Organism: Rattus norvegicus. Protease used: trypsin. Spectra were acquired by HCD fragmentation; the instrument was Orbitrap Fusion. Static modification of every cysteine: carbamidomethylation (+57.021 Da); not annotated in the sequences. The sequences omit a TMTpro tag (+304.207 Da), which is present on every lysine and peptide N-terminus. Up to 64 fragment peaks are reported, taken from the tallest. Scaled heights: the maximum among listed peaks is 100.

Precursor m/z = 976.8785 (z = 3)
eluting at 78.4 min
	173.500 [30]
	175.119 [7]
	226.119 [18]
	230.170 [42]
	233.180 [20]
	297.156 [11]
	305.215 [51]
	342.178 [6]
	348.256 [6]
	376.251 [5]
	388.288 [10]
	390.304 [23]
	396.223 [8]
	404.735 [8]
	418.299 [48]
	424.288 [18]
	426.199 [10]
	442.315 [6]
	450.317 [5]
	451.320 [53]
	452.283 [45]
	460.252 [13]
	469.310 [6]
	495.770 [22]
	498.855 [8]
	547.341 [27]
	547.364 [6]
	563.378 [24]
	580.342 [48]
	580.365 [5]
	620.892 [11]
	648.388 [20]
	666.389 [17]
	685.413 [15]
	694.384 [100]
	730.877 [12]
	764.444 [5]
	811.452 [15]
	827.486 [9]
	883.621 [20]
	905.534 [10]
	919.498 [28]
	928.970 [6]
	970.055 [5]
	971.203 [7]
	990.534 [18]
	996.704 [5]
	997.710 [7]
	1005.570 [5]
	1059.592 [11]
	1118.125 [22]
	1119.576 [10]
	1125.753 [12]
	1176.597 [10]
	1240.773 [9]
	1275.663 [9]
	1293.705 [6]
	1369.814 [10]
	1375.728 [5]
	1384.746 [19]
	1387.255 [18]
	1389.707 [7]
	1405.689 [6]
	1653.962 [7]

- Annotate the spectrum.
  226.119 → internal-PQ
297.156 → internal-PQA
305.215 → whole tag
342.178 → internal-GVNA
424.288 → a1
426.199 → internal-PQAE
442.315 → y2^2
451.320 → y1
452.283 → b1
498.855 → y3^2
563.378 → y4^2
580.342 → b2
620.892 → y5^2
666.389 → a3
685.413 → y6^2
694.384 → b3
827.486 → y9^2
883.621 → y2
905.534 → y11^2
919.498 → b5
970.055 → y12^2
971.203 → precursor-NH3^3
990.534 → b6
996.704 → y3
997.710 → y3 13C
1005.570 → y13^2
1118.125 → y15^2
1119.576 → b7
1125.753 → y4
1176.597 → b8
1240.773 → y5
1275.663 → b9
1369.814 → y6
1389.707 → b10
1653.962 → y9

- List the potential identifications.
  FQNPQAEGVNAVEDEIKK (confident)

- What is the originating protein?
  AP2-associated protein kinase 1 (Aak1, P0C1X8), residues 202 to 219.

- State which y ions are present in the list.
  y1, y2, y3, y4, y5, y6, y9, y11, y12, y13 and y15.

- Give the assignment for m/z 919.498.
  The peak at m/z 919.498 is the ion b5, which here means the first 5 residues (FQNPQ), charge 1+.

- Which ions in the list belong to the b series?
  b1, b2, b3, b5, b6, b7, b8, b9 and b10.